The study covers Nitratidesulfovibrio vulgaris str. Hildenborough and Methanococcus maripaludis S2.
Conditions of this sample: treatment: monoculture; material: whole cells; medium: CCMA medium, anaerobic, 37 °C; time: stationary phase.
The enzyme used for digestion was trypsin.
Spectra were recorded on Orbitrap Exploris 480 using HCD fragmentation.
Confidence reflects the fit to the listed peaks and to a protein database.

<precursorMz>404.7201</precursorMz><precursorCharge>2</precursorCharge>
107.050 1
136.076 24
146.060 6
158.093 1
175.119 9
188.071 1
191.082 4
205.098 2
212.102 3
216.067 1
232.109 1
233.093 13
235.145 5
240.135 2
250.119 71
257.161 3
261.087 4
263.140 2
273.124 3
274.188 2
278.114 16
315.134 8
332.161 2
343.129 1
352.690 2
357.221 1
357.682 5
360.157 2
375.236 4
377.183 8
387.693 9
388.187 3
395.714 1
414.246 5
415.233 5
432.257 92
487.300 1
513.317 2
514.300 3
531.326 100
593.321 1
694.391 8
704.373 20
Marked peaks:
m/z 136.076: imm. Y
m/z 158.093: y1-NH3
m/z 175.119: y1
m/z 235.145: internal YV-CO
m/z 250.119: a2
m/z 257.161: y2-NH3
m/z 261.087: b2-NH3
m/z 263.140: internal YV
m/z 274.188: y2
m/z 278.114: b2
m/z 360.157: b3-NH3
m/z 375.236: y3
m/z 377.183: b3
m/z 395.714: prec-H2O^2
m/z 414.246: y4-H2O
m/z 415.233: y4-NH3
m/z 432.257: y4
m/z 513.317: y5-H2O
m/z 514.300: y5-NH3
m/z 531.326: y5
m/z 694.391: y6
Possible sequences:
1. NYVGTVR | secure, 99%
Modified residues: none
Chemical formula: C35H57N11O11
Monoisotopic mass: 807.4239 Da
Precursor mass error: +2.2 ppm
Matched intensity: 80%
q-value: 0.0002
Organism: Methanococcus maripaludis
Order not fixed by the main ion series: none